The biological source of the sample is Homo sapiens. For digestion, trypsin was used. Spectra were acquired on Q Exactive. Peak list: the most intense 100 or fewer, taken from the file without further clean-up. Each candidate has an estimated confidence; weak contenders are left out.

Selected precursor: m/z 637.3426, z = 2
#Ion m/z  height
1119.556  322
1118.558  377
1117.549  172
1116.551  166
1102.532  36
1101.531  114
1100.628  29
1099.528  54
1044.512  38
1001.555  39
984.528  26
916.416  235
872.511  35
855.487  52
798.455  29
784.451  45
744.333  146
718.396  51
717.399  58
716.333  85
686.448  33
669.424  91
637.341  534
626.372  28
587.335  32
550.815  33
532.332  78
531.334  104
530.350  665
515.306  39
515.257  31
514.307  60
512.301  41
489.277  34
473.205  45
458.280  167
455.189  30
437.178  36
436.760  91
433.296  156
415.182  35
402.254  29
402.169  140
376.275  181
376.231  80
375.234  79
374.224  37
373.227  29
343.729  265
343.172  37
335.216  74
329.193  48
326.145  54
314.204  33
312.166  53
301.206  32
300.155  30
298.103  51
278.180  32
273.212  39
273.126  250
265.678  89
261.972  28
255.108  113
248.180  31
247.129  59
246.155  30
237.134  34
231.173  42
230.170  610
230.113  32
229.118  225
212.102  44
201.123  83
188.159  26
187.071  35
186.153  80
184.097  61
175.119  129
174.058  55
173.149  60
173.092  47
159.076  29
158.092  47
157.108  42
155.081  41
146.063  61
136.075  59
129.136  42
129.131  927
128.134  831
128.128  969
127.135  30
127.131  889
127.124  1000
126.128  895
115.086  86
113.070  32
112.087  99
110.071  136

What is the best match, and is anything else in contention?
(+42.01)-MVEADRPGK(+229.16)
How sure: 0.99

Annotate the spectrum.
imm. R-NH3 112.09
reporter 126.13
reporter 127.12
reporter 127.13
reporter 127.14
reporter 128.13
reporter 128.13
reporter 129.13
reporter 129.14
a1 146.06
b1 174.06
intact tag 230.17
intact tag isotope 231.17
b2 273.13
internal VEA 300.16
y4-NH3 2+ 335.22
internal ADR 343.17
y4 2+ 343.73
y1 376.28
b3 402.17
internal VEAD 415.18
y2 433.30
y6 2+ 436.76
b4 473.21
y3 530.35
y8 2+ 550.82
precursor 2+ 637.34
y4-NH3 669.42
y4 686.45
a6 716.33
b6 744.33
y5-NH3 784.45
y6-NH3 855.49
y6 872.51
y7-NH3 984.53
y7 1001.56
y8 1100.63

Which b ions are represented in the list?
b1, b2, b3, b4 and b6.

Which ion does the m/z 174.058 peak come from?
m/z 174.058: b1, the first residue (M), charge 1+.

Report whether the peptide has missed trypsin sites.
None.